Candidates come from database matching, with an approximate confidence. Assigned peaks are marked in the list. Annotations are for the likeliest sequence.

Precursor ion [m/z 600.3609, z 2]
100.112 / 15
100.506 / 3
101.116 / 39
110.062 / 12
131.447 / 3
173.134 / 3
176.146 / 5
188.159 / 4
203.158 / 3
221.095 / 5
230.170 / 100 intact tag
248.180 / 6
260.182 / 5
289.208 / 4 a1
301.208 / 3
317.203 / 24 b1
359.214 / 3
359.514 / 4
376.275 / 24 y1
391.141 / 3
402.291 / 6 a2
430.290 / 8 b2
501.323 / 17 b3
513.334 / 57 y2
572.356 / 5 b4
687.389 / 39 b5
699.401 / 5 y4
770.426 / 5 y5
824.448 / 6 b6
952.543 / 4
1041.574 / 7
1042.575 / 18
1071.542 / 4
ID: [+229.1629]-SIAADHK[+229.1629]
Confidence: very strong, 99%
Modifications: a TMT 6/10/11-plex tag on the N-terminus and a TMT 6/10/11-plex tag on K7
Molecular formula: C47[13C]8H92N12[15N]2O15
Calculated mass: 1198.7076 Da
Mass error: -0.3 ppm
Share of listed intensity explained: 67%
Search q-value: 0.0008
From protein: Nucleoporin SEH1 (SEH1L, Q96EE3)
Taxon: Homo sapiens
Residues the ladder does not order: none

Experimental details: Biological source: Homo sapiens. Sample details: material: secretome (cell culture supernatant). Enzyme: trypsin. Instrument for these spectra: Q Exactive.